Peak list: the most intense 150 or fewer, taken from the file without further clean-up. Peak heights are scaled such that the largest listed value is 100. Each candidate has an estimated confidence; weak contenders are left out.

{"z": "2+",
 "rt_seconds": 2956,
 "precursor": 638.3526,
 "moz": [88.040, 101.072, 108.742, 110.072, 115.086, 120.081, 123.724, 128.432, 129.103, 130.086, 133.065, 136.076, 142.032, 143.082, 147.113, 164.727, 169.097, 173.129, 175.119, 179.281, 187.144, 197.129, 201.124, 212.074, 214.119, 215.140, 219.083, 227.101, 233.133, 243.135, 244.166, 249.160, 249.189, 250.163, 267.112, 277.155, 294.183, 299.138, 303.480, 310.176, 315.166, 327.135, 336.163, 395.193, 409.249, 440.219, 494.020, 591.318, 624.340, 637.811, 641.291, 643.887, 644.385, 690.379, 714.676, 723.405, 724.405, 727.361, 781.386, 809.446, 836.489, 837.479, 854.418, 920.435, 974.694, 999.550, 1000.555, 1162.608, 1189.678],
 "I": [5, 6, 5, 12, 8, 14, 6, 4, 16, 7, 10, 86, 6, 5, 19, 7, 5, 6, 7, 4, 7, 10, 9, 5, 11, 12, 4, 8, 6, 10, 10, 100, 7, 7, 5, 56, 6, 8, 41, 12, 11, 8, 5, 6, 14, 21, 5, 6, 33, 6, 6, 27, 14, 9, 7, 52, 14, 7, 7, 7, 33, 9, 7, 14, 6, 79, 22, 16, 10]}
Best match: IYYIVSQVYK [very strong]
Modified residues: none | Elemental formula: C63H94N12O16 | Calculated monoisotopic mass: 1274.6911 Da | Intensity explained: 60% | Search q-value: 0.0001 | Organism: Drosophila melanogaster | Observed mass: 1274.691 Da | Order not fixed by the main ion series: S6-Q7
What each peak is: {"101.072": "imm Q", "129.103": "y1-H2O", "130.086": "y1-NH3", "136.076": "imm Y", "147.113": "y1", "249.160": "a2", "250.163": "a2 M+1", "277.155": "b2", "299.138": "int(YY-CO)", "310.176": "y2", "315.166": "int(VSQ)", "327.135": "int(YY)", "409.249": "y3", "440.219": "b3", "624.340": "y5", "723.405": "y6", "724.405": "y6 M+1", "836.489": "y7", "999.550": "y8", "1000.555": "y8 M+1", "1162.608": "y9"}

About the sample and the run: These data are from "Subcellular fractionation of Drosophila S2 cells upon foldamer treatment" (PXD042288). Material from Drosophila melanogaster was analysed. Proteins were subjected to digestion with trypsin. How were the spectra acquired? On Q Exactive HF, using HCD.